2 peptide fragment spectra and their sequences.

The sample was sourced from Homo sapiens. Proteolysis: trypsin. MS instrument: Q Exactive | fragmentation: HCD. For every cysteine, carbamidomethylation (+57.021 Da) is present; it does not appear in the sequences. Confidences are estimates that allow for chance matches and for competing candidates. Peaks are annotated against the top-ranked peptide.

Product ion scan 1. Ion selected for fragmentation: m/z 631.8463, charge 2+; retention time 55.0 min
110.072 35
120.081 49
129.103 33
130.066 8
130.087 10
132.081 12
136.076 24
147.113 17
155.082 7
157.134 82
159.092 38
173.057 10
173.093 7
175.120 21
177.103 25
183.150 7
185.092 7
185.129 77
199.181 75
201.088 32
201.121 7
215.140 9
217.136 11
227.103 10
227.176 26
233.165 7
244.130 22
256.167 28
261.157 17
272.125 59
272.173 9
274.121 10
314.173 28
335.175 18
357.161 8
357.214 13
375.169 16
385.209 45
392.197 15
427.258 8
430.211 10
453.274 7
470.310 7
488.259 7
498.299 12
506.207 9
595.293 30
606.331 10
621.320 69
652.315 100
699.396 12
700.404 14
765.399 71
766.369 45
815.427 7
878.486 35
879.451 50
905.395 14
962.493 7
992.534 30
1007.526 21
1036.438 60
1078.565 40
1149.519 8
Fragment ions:
mz,ion
147.11,y1 +K
335.18,y3 +GM
595.29,y5 +PY
652.32,y6 +G
765.40,y7 +L
878.49,y8 +L
1007.53,y9 +E
1078.57,y10 +A
185.13,b2 +AL
256.17,b3 +A
385.21,b4 +E
498.30,b5 +L
129.10,y1-H2O
130.09,y1-NH3
157.13,a2
357.21,a4
314.17,int. LAE
375.17,int. GPYG
427.26,int. LAEL
136.08,immonium Y
Candidate: ALAELLGPYGMK
Probability correct: 99%

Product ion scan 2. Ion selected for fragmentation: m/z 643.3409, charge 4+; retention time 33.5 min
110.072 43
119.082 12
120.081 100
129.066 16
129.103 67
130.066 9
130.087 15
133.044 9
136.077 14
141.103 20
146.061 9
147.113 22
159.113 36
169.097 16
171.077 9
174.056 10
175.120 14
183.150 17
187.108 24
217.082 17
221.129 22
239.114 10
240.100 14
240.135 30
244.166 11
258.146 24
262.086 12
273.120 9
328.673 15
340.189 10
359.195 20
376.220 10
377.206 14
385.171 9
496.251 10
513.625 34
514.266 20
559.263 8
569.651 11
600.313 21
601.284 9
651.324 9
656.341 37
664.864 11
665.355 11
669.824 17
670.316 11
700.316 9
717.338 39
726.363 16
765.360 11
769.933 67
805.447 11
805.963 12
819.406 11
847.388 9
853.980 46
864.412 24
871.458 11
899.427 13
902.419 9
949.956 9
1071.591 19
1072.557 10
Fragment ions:
mz,ion
175.12,y1 +R
656.34,y6
328.67,y6^2
871.46,y8 +SK
1071.59,y10 +SI
664.86,y12^2 +EK
769.93,y14^2 +PI
513.63,y14^3
805.45,y15^2 +A
853.98,y16^2 +P
569.65,y16^3
717.34,b7
864.41,b8 +F
700.32,b7-NH3
847.39,b8-NH3
133.04,a1
340.19,int. PIE
385.17,int. PEGT
120.08,immonium F
Candidate: CKVNSGAFPAPIEKSISKPEGTPR
Probability correct: 90%